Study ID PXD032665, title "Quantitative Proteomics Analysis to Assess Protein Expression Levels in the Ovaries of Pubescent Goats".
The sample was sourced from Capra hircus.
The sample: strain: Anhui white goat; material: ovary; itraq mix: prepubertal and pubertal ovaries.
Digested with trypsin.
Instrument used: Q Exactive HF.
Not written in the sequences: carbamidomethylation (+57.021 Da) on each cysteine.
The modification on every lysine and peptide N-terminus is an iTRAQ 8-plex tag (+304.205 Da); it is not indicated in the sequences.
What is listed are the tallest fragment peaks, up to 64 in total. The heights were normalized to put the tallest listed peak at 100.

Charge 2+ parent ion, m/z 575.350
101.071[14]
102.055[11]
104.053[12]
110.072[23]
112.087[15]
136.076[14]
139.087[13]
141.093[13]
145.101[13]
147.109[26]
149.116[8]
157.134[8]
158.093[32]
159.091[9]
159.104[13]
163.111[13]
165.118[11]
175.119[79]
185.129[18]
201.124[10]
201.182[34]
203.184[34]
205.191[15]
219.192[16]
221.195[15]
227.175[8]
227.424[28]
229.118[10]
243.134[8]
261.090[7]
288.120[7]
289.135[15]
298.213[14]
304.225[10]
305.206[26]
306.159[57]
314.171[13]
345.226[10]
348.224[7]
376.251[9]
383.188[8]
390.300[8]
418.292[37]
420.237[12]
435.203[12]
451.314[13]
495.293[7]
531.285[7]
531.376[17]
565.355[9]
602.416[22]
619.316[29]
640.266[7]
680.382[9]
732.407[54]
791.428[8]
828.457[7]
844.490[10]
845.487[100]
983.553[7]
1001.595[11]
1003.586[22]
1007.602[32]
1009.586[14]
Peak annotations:
m/z 175.119: y1
m/z 306.159: y2
m/z 435.203: y3
m/z 619.316: y5
m/z 732.407: y6
m/z 418.292: b1
m/z 531.376: b2
m/z 602.416: b3
m/z 158.093: y1-NH3
m/z 289.135: y2-NH3
m/z 390.300: a1
m/z 298.213: int(LAI)
m/z 314.171: int(AIE)
m/z 102.055: immonium E
m/z 104.053: immonium M
m/z 112.087: immonium R-NH3
ID: ILAIEMR (firm, 98%)
Modified residues: only the fixed ones
Formula: C44[13C]7H92N13[15N]O13S
Monoisotopic mass: 1148.6894 Da
Intensity explained: 37%
Bonds covered: 6 of 6
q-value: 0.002
Protein: E3 ubiquitin-protein ligase RNF213 (RNF213, A0A452EYY6)
Position in protein: 2236-2242
Residues the ladder does not order: none